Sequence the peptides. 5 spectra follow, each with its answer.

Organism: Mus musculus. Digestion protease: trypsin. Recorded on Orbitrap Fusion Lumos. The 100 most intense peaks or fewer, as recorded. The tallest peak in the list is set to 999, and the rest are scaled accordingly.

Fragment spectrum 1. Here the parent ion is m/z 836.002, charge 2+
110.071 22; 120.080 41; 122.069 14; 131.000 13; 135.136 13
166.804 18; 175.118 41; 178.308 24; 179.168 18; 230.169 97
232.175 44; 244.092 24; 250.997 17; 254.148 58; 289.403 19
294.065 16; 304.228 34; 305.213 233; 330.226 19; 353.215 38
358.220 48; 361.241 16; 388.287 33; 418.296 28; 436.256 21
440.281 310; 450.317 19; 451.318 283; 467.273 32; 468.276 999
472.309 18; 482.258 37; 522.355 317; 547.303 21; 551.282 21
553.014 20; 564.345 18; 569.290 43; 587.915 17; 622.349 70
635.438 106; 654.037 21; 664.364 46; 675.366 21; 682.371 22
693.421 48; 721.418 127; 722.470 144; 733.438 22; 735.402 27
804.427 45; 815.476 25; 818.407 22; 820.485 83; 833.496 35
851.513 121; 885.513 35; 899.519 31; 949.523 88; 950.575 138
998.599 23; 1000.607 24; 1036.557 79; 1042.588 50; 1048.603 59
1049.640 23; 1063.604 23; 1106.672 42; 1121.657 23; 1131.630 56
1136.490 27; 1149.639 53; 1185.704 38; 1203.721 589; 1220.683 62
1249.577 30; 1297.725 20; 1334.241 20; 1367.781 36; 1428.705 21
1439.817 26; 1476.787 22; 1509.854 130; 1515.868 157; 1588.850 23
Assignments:
y1 +K(tmtpro) 451.318
y2 +A 522.355
y3 +L 635.438
y7 1049.640
b2 +(tmtpro)-W(diox)V 622.349
b6 1036.557
b7 +L 1149.639
b8 +A 1220.683
b7-H2O 1131.630
tag ion 305.213
Candidates, best first:
- (tmtpro)-W(diox)VTALELAK(tmtpro) (confidence 90%)
Calculated monoisotopic mass: 1669.9900 Da
Protein match: Oxysterol-binding protein 1 (Osbp, Q3B7Z2)
Neutral mass: 1669.989 Da

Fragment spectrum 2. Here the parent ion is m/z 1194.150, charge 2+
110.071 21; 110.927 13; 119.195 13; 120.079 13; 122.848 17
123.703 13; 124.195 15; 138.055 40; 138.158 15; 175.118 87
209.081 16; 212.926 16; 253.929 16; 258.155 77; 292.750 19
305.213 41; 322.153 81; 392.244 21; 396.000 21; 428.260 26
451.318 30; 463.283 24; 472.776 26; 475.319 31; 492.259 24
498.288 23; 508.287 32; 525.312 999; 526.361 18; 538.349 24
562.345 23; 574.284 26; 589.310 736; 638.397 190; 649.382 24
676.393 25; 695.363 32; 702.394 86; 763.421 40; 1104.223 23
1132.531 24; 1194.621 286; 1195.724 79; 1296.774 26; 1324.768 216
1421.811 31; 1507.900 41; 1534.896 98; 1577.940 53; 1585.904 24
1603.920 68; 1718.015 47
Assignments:
y1 +R 175.118
y2 +M[+15.9949] 322.153
y4 +GI 492.259
y5 +P 589.310
y6 +L 702.394
b1 +[+304.2071]-S 392.244
b2 +A 463.283
b4 +SV 649.382
b5 +N 763.421
b7 +K[+304.2071]E 1324.768
b8 +P 1421.811
b9 +I 1534.896
y2-CH4SO 258.155
y4-CH4SO 428.260
y5-CH4SO 525.312
y6-CH4SO 638.397
a7 1296.774
internal NK[+304.2071]E 676.393
tag ion 305.213
Candidates, best first:
- [+304.2071]-SASVNK[+304.2071]EPIC[+45.9877]LPGIM[+15.9949]R at M+2 (confidence 90%)
Protein match: LIM domain only 7 (Lmo7, A0AAQ4VMW3)
Neutral mass: 2386.285 Da (M+2 peak)

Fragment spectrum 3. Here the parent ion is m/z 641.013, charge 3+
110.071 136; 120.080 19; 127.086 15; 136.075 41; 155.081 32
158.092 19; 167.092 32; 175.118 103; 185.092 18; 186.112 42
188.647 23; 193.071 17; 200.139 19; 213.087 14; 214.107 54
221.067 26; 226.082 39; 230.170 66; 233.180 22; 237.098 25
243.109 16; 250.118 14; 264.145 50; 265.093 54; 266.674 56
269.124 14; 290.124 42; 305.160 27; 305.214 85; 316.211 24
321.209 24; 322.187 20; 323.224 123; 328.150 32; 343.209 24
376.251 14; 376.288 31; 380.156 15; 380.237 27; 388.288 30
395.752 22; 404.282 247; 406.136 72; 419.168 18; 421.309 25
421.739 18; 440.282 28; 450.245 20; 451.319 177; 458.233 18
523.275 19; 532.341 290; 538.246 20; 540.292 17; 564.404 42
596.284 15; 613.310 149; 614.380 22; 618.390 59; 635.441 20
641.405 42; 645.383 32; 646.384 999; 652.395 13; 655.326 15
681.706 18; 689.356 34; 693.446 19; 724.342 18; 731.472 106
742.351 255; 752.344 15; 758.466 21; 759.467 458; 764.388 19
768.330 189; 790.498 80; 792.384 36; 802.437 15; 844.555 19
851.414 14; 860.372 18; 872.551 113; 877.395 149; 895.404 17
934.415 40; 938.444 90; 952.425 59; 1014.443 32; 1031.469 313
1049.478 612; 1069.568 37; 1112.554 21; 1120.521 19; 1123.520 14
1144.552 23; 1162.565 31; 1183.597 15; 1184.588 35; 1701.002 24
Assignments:
y1 +R 175.118
y2 +F 322.187
y3 +Q 450.245
y4 +Y 613.310
y5 +E 742.351
y6 +H(ox) 895.404
y7 +G 952.425
y8 +P 1049.478
y9 +L 1162.565
b1 +(tmtpro)-V 404.282
b2 +Q 532.341
b3 +N 646.384
b4 +L 759.467
b5 +L 872.551
y1-NH3 158.092
y2-NH3 305.160
y4-NH3 596.284
y5-H2O 724.342
y6-H2O 877.395
y7-H2O 934.415
y8-H2O 1031.469
y9-H2O 1144.552
a1 376.288
a3 618.390
a4 731.472
a5 844.555
internal PG-CO 127.086
internal PG 155.081
internal QN 243.109
imm(H) 110.071
imm(F) 120.080
imm(Y) 136.075
tag ion 305.214
Candidates, best first:
- (tmtpro)-VQNLLPGH(ox)EYQFR (confidence 90%)
Calculated monoisotopic mass: 1920.0178 Da
Protein match: Titin (Ttn, A2ASS6)
Neutral mass: 1920.017 Da

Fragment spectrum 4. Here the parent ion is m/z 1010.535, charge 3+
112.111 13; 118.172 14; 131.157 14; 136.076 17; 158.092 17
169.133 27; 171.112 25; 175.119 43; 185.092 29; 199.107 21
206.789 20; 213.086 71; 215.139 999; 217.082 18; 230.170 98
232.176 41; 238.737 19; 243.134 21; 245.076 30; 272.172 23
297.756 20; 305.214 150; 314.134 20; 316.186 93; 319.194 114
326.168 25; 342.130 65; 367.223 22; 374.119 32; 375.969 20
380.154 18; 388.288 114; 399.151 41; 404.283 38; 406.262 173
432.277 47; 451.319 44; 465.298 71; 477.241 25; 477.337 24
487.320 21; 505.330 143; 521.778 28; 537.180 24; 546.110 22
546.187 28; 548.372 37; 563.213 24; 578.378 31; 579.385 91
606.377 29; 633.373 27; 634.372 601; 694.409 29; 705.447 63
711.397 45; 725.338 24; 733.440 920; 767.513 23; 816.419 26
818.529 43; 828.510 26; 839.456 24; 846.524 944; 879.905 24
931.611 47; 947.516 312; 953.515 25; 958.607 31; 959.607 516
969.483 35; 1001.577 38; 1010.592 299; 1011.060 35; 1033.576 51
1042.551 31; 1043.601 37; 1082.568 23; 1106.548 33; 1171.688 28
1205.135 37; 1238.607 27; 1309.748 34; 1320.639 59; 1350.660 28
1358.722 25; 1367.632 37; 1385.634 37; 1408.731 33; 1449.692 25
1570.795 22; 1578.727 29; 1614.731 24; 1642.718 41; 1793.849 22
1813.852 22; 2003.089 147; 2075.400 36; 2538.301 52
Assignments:
y2 +PV 215.139
y3 +T 316.186
b1 +(tmtpro)-T 406.262
b2 +V 505.330
b3 +E 634.372
b4 +V 733.440
b5 +L 846.524
b6 +L 959.607
b8 +PD 1171.688
b2-H2O 487.320
b5-H2O 828.510
a2 477.337
a3 606.377
a4 705.447
a5 818.529
a6 931.611
internal TP-CO 171.112
internal PD-CO 185.092
internal TP 199.107
internal PD 213.086
internal DE-CO 217.082
internal EL 243.134
internal DE 245.076
internal LPD 326.168
internal PDE 342.130
internal DEE 374.119
internal PDEG 399.151
internal YDEE 537.180
internal PDEGM(ox) 546.187
internal K(tmtpro)YD 711.397
internal QK(tmtpro)YD 839.456
imm(Y) 136.076
tag ion 305.214
Candidates, best first:
- (tmtpro)-TVEVLLPDEGM(ox)QK(tmtpro)YDEELTPV (confidence 90%)
Calculated monoisotopic mass: 3028.5812 Da
Protein match: SEC14-like 3 (S. cerevisiae) (Sec14l3, Q5SQ27)
Neutral mass: 3028.583 Da

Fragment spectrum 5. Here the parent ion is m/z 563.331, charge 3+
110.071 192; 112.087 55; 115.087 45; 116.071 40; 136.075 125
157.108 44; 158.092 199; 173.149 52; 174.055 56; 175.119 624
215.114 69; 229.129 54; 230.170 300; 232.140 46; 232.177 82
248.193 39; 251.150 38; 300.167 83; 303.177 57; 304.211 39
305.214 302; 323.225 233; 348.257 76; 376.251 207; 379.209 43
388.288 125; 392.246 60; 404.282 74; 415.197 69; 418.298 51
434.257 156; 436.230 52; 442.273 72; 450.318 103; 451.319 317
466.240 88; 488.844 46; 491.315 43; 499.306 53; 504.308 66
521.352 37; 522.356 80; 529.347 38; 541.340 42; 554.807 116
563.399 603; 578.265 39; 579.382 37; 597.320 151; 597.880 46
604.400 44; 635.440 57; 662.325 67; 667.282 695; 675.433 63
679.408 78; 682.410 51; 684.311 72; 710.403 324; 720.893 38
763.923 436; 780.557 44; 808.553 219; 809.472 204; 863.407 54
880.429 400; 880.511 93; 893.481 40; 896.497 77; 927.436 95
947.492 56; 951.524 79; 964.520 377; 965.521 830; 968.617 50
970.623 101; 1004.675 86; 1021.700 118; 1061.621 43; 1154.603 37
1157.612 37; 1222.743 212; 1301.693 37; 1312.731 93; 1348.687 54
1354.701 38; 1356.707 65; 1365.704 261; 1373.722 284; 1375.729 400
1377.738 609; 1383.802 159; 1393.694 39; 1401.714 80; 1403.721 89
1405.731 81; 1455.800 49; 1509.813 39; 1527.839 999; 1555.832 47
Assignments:
y1 +R 175.119
y2 +G 232.140
y3 +A 303.177
y4 +Y 466.240
y5 +W(diox) 684.311
y7 +PV 880.429
y8 +K(tmtpro) 1312.731
b1 +(tmtpro)-A 376.251
b2 +K(tmtpro) 808.553
b4 +PV 1004.675
b5 +W(diox) 1222.743
y1-H2O 157.108
y1-NH3 158.092
y2-NH3 215.114
y5-NH3 667.282
y7-NH3 863.407
a1 348.257
a2 780.557
internal PVW(diox) 415.197
internal PVW(diox)Y 578.265
imm(R-NH3) 112.087
imm(Y) 136.075
tag ion 305.214
Candidates, best first:
- (tmtpro)-AK(tmtpro)PVW(diox)YAGR (confidence 90%)
Calculated monoisotopic mass: 1686.9703 Da
Protein match: 2-oxoglutarate dehydrogenase complex component E1 (Ogdh, Q60597)
Neutral mass: 1686.971 Da